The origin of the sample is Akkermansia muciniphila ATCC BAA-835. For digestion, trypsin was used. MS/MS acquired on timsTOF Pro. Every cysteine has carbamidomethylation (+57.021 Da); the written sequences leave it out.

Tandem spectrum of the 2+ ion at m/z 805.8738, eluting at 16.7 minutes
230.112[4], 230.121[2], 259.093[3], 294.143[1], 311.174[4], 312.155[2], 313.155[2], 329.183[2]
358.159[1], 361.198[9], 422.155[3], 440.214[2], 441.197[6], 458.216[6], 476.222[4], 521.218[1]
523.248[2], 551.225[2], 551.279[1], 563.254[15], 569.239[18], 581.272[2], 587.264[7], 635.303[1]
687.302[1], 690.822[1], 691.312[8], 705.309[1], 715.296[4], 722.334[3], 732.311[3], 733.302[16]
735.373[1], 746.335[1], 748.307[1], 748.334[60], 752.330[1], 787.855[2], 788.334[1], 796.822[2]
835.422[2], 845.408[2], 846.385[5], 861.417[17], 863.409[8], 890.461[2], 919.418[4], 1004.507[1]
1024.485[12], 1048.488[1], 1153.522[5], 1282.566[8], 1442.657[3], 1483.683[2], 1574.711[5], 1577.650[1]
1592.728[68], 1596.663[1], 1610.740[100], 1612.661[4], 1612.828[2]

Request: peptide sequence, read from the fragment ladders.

The precursor sits at m/z 805.8738 with charge 2+, so the neutral mass is 1609.733 Da.

The y-ion series, read from the C-terminus, with a start of 19.018 (water plus a proton):
y2 361.198: +342.180 = a gap (could be R + W, in either order)
y3 476.222: +115.024 = D
y4 563.254: +87.032 = S
y5 691.312: +128.058 = Q
y6 748.334: +57.022 = G
y7 861.417: +113.083 = L/I
y8 1024.485: +163.068 = Y
y9 1153.522: +129.037 = E
y10 1282.566: +129.044 = E
Last y ion to MH+: 328.17 = a gap, left open

For the b series, read from the N-terminus and start from a proton (1.007):
b2 230.112: +229.105 = a gap (could be Q + T, in either order)
b3 329.183: +99.071 = V
b5 587.264: +258.081 = possibly E + E
b7 863.409: +276.145 = a gap (could be L/I + Y, in either order)
b9 1048.488: +185.079 = a gap (could be A + N, or G + Q, in either order)

Reading, N- to C-terminus: <229.105>VEEYLGQSD<342.180> (unresolved stretches are given as masses). L = Leu or Ile.

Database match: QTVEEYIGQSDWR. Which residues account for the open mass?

QT accounts for the 229.105 gap (calc. 229.106).
WR accounts for the 342.180 gap (calc. 342.180).
Calculated mass 1609.737 Da; observed 1609.733 Da.

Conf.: very strong
Peak assignments: 230.11 -> b2+, 259.09 -> int(EE), 311.17 -> b3-H2O+, 312.16 -> b3-NH3+, 329.18 -> b3+, 358.16 -> int(VEE), 361.20 -> y2+, 422.16 -> int(EEY), 440.21 -> b4-H2O+, 441.20 -> b4-NH3+, 476.22 -> y3+, 521.22 -> int(VEEY), 563.25 -> y4+, 587.26 -> b5+, 691.31 -> y5+, 732.31 -> b6-H2O+, 733.30 -> b6-NH3+, 748.33 -> y6+, 845.41 -> b7-H2O+, 846.39 -> b7-NH3+, 861.42 -> y7+, 863.41 -> b7+, 1024.49 -> y8+, 1048.49 -> b9+, 1153.52 -> y9+, 1282.57 -> y10+, 1610.74 -> parent+